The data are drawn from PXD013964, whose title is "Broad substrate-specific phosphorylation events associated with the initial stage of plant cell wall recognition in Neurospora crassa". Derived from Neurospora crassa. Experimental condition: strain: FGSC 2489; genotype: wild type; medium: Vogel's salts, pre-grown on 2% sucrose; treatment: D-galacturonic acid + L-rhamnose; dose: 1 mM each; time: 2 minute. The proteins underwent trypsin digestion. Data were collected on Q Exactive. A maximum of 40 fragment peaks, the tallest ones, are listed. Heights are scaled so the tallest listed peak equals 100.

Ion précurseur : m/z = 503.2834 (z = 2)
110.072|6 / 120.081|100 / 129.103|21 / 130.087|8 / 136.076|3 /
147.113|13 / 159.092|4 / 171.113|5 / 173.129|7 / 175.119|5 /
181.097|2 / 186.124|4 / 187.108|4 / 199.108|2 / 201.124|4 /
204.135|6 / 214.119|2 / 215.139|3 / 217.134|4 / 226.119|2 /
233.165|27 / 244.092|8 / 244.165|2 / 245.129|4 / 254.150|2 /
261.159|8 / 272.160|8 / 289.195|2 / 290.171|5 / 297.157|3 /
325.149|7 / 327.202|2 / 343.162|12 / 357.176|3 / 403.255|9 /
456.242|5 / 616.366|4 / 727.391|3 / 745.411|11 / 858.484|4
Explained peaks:
  147.11 y_1 +K
  290.17 y_2 +E[Methyl]
  403.26 y_3 +L
  616.37 y_5 +NV
  745.41 y_6 +E
  858.48 y_7 +L
  261.16 b_2 +FL
  129.10 y_1-H2O
  130.09 y_1-NH3
  272.16 y_2-H2O
  727.39 y_6-H2O
  233.17 a_2
  186.12 NV-CO internal
  214.12 NV internal
  244.09 EN internal
  325.15 ENV-H2O internal
  327.20 NVL internal
  343.16 ENV internal
  357.18 LEN internal
  456.24 LENV internal
  120.08 immonium F
Proposed peptide: FLENVLE[Methyl]K - fairly high
PTMs: methylation on E7
Chemical formula: C47H76N10O14
Theoretical neutral mass: 1004.5542 Da
Share of listed intensity explained: 79%